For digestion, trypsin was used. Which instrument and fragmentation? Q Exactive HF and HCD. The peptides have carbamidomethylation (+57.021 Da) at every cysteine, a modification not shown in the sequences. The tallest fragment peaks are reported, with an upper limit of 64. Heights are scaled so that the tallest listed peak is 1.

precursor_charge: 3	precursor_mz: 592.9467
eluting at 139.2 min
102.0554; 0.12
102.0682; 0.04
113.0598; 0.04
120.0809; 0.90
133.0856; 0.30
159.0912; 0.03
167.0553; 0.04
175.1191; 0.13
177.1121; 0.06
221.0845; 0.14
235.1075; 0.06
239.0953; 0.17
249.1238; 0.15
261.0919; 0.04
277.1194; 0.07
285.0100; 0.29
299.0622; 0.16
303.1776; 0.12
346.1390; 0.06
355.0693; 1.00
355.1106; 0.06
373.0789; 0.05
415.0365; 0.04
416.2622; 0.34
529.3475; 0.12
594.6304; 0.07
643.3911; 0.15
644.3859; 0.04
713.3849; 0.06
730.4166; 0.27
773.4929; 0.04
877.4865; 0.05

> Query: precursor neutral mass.
A neutral mass of 1775.818 Da follows from (m/z − 1.00728) × 3.

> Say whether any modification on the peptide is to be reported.
None to report.

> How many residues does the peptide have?
The peptide has 14 residues.

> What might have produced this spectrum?
FESFMEEFSNILQR (high)

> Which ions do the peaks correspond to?
175.1191 → y_1
303.1776 → y_2
416.2622 → y_3
529.3475 → y_4
643.3911 → y_5
730.4166 → y_6
877.4865 → y_7
277.1194 → b_2
713.3849 → y_6-NH3
346.1390 → b_3-H2O
249.1238 → a_2
235.1075 → internal SF
261.0919 → internal ME
102.0554 → imm. E
120.0809 → imm. F

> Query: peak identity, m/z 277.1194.
At m/z 277.1194: b_2, corresponding to the first 2 residues (FE), charge 1+.

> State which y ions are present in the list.
y1, y2, y3, y4, y5, y6 and y7.

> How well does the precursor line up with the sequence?
Theoretical m/z = 592.9469, thus error = -0.3 ppm.